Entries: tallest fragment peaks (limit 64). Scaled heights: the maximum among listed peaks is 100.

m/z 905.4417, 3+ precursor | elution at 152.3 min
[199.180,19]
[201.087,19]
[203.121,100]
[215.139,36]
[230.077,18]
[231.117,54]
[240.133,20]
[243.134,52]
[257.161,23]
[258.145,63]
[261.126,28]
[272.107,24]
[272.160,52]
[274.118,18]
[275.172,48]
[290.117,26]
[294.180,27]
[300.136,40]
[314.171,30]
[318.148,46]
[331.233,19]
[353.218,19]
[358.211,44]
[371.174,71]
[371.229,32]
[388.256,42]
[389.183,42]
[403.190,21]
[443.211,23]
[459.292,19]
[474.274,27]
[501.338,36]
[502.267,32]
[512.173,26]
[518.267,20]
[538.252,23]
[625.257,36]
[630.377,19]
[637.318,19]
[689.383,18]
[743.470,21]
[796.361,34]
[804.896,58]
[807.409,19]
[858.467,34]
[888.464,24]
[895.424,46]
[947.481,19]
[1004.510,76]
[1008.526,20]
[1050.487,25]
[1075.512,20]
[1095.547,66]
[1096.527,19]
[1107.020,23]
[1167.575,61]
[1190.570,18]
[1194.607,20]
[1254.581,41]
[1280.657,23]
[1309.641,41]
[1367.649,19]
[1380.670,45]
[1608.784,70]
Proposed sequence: VMSAILM[Oxidation]ENTPGSENHEDIELLQK
Confidence: 90%
Mods: oxidation on M7
Elemental formula: C114H188N30O42S2
Calculated monoisotopic mass: 2713.2939 Da
Matched intensity: 46%
Cleavages seen: 11 of 23
Protein: TOM1-like protein 1 (TOM1L1, O75674)
Protein positions: 218-241
Taxon: Homo sapiens
Neutral mass: 2713.303 Da
Order taken from the database: V1-M2, M7-T10, P11-D18, Q23-K24
Fragment matches: 203.121: a2; 371.174: b4-H2O; 1608.784: y14; 258.145: y2-NH3; 804.896: y14²⁺; 231.117: b2; 272.160: SAI internal; 275.172: y2; 318.148: b3; 388.256: y3; 389.183: b4; 300.136: b3-H2O; 501.338: y4; 502.267: b5; 371.229: y3-NH3; 474.274: a5; 290.117: MSA internal; 1050.487: y18²⁺; 272.107: MSA-H2O internal; 1107.020: y19²⁺; 257.161: y2-H2O; 743.470: y6; 630.377: y5; 1190.570: y21-NH3²⁺

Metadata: Biological source: Homo sapiens. The sample: material: cell line; strain: JHOS4. Digestion enzyme: trypsin. Dissociation method: HCD.